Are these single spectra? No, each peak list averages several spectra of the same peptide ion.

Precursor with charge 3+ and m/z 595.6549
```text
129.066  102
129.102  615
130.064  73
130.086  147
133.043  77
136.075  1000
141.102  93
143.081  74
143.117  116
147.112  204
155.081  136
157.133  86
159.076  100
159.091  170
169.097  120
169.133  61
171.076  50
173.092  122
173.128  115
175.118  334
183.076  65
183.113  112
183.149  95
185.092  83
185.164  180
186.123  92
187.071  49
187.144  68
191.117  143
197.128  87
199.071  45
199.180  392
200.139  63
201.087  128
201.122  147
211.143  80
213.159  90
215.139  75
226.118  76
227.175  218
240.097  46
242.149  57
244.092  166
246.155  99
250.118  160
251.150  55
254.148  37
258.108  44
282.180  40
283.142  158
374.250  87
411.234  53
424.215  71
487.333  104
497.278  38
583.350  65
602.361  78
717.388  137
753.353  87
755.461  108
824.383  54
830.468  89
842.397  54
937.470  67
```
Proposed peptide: EAVAERDAIIDDLKAR 99%
Mods: none
Molecular formula: C75H129N23O27
Explained intensity: 19%
Bond coverage: 9 of 15
Protein: Uncharacterized protein YffS (yffS, P76550)
Position in protein: 104-119
Organism: Escherichia coli
Identified fragments:
ion	m/z
a2	173.092
y1	175.118
b2-18	183.076
b2	201.087
y2	246.155
y3	374.250
y4	487.333
y5	602.361
y6	717.388
b7-18	753.353
b8-18	824.383
y7	830.468
b8	842.397
b9-18	937.470

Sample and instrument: The sample is from Escherichia coli. Fragmentation type: HCD.